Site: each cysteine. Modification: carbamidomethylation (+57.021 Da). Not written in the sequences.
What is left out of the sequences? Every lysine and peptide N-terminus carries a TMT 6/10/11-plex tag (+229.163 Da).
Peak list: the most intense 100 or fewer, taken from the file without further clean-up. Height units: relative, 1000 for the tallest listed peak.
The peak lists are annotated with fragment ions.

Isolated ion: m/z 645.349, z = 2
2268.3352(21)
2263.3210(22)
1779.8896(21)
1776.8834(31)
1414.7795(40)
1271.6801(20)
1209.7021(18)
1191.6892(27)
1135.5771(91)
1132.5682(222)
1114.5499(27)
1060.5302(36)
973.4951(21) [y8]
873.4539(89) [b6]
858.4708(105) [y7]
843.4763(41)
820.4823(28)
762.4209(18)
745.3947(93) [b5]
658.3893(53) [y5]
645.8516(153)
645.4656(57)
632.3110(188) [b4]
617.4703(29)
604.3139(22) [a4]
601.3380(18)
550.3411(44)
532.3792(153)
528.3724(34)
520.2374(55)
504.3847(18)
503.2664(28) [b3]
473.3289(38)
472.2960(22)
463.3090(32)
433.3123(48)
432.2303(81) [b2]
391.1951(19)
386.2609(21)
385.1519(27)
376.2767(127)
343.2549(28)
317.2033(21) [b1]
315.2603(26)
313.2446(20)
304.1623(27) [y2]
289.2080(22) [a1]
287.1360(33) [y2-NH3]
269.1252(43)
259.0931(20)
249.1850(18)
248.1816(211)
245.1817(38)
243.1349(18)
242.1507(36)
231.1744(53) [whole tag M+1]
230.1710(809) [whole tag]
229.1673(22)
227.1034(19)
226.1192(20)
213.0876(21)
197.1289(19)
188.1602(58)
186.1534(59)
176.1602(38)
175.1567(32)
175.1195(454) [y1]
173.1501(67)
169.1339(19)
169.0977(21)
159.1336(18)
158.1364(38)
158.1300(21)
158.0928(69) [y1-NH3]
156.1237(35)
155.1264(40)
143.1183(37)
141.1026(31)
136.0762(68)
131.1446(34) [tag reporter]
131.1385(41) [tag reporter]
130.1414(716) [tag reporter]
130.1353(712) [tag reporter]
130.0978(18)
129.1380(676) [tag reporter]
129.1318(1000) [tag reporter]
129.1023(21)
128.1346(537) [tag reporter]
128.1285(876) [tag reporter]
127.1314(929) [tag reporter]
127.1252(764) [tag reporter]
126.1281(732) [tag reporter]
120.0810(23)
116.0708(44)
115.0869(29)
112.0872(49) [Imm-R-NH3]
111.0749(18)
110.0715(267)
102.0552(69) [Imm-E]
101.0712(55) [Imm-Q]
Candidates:
1. SDAELQIER, very high
Mods: only the fixed ones
Formula: C51[13C]4H93N14[15N]O20
Theoretical neutral mass: 1288.6826 Da
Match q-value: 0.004
Protein: Peptidyl-prolyl cis-trans isomerase FKBP9 (FKBP9, O95302)
Protein positions: 32-40
Cleavage: one end was not made by the enzyme
Residues whose order the peaks leave open: none

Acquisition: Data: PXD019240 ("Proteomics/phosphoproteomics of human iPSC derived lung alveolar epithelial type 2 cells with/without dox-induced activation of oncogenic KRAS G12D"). The sample originates from Homo sapiens. Experimental condition: strain: iPSC line with NKX2-1 GFP and SFTPC tdTomato reporters; material: iPSC-derived alveolar epithelial type 2 cells; genotype: doxycycline-inducible KRAS G12D in AAVS1; extract: whole proteome; tmt mix: doxycycline vs vehicle. Peptides were generated by digestion with trypsin. Note that the instrument was Q Exactive HF-X. Fragment m/z values are singly charged equivalents where a charge could be assigned, and as recorded otherwise.